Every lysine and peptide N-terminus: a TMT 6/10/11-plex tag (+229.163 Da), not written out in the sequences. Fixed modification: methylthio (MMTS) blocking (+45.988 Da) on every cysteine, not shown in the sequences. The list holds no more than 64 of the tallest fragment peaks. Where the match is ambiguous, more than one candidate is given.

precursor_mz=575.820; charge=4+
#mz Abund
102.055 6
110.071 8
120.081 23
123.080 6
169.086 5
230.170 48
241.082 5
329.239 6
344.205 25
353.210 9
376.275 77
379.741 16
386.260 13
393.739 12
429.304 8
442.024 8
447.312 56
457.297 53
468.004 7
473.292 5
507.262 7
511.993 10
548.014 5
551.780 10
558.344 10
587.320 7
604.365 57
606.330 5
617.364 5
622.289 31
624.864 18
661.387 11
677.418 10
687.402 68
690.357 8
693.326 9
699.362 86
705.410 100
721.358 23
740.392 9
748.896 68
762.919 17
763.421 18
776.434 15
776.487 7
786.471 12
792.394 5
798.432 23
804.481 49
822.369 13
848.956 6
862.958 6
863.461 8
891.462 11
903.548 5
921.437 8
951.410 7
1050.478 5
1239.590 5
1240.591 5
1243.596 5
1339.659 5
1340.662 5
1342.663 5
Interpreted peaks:
- 102.055: imm(E)
- 120.081: imm(F)
- 230.170: cleaved tag
- 329.239: b1
- 376.275: y1
- 386.260: b2
- 429.304: a3
- 447.312: y2
- 457.297: b3
- 473.292: internal KD
- 507.262: internal CK
- 558.344: y3-H2O
- 604.365: b4
- 606.330: internal VCK
- 622.289: internal CKD
- 624.864: y7^2
- 677.418: a5
- 687.402: b5-H2O
- 690.357: y8-H2O^2
- 693.326: internal CKDA
- 699.362: y8^2
- 705.410: b5
- 721.358: internal VCKD
- 748.896: y9^2
- 762.919: b10^2
- 763.421: b10^2 isotope
- 776.434: y5
- 776.487: a6
- 786.471: b6-H2O
- 798.432: b11^2
- 804.481: b6
- 848.956: y11^2
- 862.958: b12^2
- 863.461: b12^2 isotope
- 891.462: y6
- 903.548: b7
Interpretation: VGAFTVVCKDAEEAK
Est. probability: 0.99
Chemical formula: C93[13C]12H173N20[15N]3O29S2
Calculated monoisotopic mass: 2299.2525 Da
Intensity explained: 81%
Bond coverage: 14 of 14
Observed mass: 2299.251 Da
Residues the ladder does not order: none

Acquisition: The sample material stems from Mus musculus. Cleavage enzyme: trypsin. Instrument of acquisition: Orbitrap Fusion Lumos.